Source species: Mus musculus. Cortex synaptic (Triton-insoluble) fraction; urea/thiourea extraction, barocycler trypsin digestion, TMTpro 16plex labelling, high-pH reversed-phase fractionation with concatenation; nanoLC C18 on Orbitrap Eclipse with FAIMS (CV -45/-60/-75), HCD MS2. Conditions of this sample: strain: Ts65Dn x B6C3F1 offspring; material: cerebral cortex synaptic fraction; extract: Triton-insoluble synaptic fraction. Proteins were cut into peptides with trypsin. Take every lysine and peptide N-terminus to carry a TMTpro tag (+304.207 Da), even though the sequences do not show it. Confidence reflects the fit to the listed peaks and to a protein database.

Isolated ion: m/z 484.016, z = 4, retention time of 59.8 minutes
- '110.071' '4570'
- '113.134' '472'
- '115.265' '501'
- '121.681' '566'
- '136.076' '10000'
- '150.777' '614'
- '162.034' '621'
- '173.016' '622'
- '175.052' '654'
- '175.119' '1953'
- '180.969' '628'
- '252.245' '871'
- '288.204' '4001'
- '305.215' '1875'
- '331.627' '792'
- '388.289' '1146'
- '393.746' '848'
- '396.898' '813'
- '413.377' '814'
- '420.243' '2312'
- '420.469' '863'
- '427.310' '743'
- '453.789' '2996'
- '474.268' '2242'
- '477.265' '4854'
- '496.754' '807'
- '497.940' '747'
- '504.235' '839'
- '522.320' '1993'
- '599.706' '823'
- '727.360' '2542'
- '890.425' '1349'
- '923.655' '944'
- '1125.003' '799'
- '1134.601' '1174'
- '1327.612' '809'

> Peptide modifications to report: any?
Modified: yes (deamidation on N1).

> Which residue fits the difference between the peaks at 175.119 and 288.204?
The interval measures 113.085 and matches leucine or isoleucine (L/I), residue mass 113.084.

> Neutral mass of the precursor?
The calculation (m/z − 1.00728) × 4 returns 1932.035 Da.

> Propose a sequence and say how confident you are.
N(+0.98)GYSYHKGELR
How sure: very high
Other candidates: none

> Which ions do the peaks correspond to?
136.08 immonium Y; 477.27 b2; 110.07 immonium H; 288.20 y2; 453.79 y5(2+); 727.36 b4; 420.24 b1; 474.27 y4; 522.32 y6(2+); 175.12 y1; 305.22 intact tag; 890.43 b5

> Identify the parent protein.
Contactin-1 (Cntn1, P12960), residues 367 to 377.

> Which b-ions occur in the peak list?
b1, b2, b4 and b5.

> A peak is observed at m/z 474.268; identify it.
m/z 474.268 = y4; the last 4 residues (GELR), charge 1+.